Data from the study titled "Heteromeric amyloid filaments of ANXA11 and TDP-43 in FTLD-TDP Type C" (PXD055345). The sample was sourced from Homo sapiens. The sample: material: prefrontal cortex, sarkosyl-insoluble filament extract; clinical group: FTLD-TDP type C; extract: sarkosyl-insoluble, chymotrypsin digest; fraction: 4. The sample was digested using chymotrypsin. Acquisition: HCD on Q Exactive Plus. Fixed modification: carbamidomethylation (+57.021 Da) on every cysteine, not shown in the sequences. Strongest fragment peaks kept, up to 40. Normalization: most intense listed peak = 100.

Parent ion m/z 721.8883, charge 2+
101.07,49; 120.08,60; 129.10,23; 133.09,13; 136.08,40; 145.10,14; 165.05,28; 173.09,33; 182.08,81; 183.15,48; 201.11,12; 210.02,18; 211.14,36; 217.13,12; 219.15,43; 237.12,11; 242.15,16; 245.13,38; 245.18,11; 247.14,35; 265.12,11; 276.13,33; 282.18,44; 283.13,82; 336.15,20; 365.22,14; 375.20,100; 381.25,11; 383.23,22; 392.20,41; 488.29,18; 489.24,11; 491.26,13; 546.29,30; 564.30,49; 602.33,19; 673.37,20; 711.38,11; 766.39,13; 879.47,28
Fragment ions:
y1 +Y: 182.08
y2 +T: 283.13
y5 +PIA: 564.30
y6 +F: 711.38
b2 +VF: 247.14
b3 +Q: 375.20
b4 +L: 488.29
b7 +PFF: 879.47
y2-H2O: 265.12
y3-H2O: 336.15
y5-H2O: 546.29
a2: 219.15
internal AT-CO: 145.10
internal AT: 173.09
internal LP-CO: 183.15
internal LP: 211.14
internal PF-CO: 217.13
internal QL: 242.15
internal PF: 245.13
internal FQ: 276.13
internal PIA: 282.18
internal PIAT: 383.23
internal PFF: 392.20
internal PFFPI: 602.33
internal PFFPIA: 673.37
imm. Q: 101.07
imm. F: 120.08
imm. Y: 136.08
Sequence: VFQLPFFPIATY
Confidence: 99%
Lower-ranked matches: nothing close
Modifications: none
Elemental formula: C75H103N13O16
Theoretical neutral mass: 1441.7646 Da
Matched intensity: 85%
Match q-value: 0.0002
From protein: Sigma intracellular receptor 2 (TMEM97, Q5BJF2)
Species: Homo sapiens